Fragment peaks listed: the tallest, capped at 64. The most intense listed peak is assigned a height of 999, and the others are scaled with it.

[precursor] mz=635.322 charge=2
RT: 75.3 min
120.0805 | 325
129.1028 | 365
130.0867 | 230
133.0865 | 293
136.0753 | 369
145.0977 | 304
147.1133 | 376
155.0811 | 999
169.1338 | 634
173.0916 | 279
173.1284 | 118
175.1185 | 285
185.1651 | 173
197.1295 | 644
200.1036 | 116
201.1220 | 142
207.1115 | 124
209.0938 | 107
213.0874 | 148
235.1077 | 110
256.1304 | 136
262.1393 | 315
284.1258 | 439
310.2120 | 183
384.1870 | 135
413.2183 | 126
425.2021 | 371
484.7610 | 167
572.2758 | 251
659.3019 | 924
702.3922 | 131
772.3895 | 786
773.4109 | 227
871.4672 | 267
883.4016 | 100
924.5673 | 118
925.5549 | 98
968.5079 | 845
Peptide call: ATEPVISFYDK
Posterior probability: 99%
Also possible: none found
Mods: none; Explained intensity: 81%; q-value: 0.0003; Precursor neutral mass: 1268.629 Da; Order not shown by the fragments: A1-T2
Annotated peaks: 120.0805 = imm F, 129.1028 = y_1-H2O, 130.0867 = y_1-NH3, 136.0753 = imm Y, 145.0977 = a_2, 147.1133 = y_1, 155.0811 = b_2-H2O, 169.1338 = int(PV-CO), 173.0916 = b_2, 173.1284 = int(IS-CO), 197.1295 = int(PV), 201.1220 = int(IS), 207.1115 = int(SF-CO), 235.1077 = int(SF), 262.1393 = y_2, 284.1258 = b_3-H2O, 310.2120 = int(PVI), 425.2021 = y_3, 484.7610 = y_8²⁺, 572.2758 = y_4, 659.3019 = y_5, 772.3895 = y_6, 871.4672 = y_7, 968.5079 = y_8

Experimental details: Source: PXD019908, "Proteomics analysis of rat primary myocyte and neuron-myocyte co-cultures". The sample analysed here came from Rattus norvegicus. Digestion was done with trypsin. Measured on Q Exactive.